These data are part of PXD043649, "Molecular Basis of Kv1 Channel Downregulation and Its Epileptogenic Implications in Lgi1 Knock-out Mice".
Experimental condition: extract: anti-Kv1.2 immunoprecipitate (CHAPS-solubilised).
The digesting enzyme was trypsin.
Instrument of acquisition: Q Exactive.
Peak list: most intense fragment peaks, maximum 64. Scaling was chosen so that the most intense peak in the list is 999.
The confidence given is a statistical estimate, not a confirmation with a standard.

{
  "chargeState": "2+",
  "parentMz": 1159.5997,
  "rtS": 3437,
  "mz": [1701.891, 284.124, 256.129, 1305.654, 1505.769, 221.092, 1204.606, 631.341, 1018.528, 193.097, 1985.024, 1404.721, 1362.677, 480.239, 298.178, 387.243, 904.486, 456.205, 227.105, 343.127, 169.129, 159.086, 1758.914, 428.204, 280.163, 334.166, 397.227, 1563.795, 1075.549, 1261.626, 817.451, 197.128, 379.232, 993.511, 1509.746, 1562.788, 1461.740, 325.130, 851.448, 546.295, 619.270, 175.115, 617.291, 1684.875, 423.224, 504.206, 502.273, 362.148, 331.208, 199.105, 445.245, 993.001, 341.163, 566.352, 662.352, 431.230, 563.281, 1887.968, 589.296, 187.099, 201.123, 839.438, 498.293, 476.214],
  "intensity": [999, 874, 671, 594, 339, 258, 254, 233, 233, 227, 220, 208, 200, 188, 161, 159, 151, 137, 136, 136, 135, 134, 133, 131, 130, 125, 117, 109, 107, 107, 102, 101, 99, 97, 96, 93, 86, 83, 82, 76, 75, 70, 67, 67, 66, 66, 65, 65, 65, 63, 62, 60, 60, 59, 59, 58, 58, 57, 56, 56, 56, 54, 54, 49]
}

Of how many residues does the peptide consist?
It has 21 residues.

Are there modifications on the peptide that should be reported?
Yes - carbamidomethylation on E5.

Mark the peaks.
y3 +GVR (331.208), y5 +TN (546.295), y8 +GTL (817.451), y9 +S (904.486), y10 +N (1018.528), y11 +W (1204.606), y12 +T (1305.654), y13 +V (1404.721), y14 +T (1505.769), y16 +PV (1701.891), y16++ (851.448), y17 +E[Carbamidomethyl] (1887.968), y18++ +P (993.001), b2 +GY (221.092), b4 +LP (431.230), b5 +E[Carbamidomethyl] (617.291), y16-NH3 (1684.875), a2 (193.097), a5 (589.296), internal PV (197.128), internal VT (201.123), internal PE[Carbamidomethyl]-CO (256.129), internal PVT-H2O (280.163), internal PE[Carbamidomethyl] (284.124), internal PVT (298.178), internal PVTVT (498.293), y18++ iso1 (993.511)

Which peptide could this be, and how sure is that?
* GYLPE[Carbamidomethyl]PVTVTWNSGTLTNGVR: high

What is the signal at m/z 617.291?
The ion at m/z 617.291 is b5, corresponding to the first 5 residues (GYLPE), charge 1+.

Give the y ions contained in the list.
y3, y5, y8, y9, y10, y11, y12, y13, y14, y16, y17 and y18.

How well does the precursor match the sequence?
Since the calculated m/z is 1159.5924, the error works out to +6.3 ppm.